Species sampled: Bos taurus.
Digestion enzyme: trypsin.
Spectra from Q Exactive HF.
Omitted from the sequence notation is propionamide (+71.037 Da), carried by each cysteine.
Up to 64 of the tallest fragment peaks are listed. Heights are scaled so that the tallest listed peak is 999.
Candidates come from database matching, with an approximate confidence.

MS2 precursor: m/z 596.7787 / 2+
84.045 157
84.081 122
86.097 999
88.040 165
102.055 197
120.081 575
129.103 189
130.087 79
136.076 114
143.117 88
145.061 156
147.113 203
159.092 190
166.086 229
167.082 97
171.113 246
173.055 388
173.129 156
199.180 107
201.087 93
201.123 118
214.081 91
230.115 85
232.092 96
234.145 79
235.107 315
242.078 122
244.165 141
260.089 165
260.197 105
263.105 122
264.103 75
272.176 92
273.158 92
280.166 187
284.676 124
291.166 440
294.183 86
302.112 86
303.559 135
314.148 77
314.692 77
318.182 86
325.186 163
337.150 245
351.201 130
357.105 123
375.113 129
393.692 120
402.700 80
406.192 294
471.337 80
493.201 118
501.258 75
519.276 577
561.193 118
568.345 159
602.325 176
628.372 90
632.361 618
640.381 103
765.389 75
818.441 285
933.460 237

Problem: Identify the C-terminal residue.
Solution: Lysine [K].

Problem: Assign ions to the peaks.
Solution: 147.11 -> y1, 234.15 -> y2, 291.17 -> y3, 406.19 -> y4, 519.28 -> y5, 632.36 -> y6, 818.44 -> y7, 933.46 -> y8, 173.06 -> b2, 260.09 -> b3, 375.11 -> b4, 561.19 -> b5, 129.10 -> y1-18, 130.09 -> y1-17, 273.16 -> y3-18, 242.08 -> b3-18, 357.11 -> b4-18, 88.04 -> a1, 145.06 -> a2, 232.09 -> a3, 302.11 -> internal-DW, 84.08 -> immonium K-17, 86.10 -> immonium L/I, 159.09 -> immonium W

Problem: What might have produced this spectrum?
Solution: DGSDWILN(deam)GSK [0.99]

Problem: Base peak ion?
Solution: The peak at m/z 86.097 comes from immonium L/I, that is, the immonium ion of leucine or isoleucine.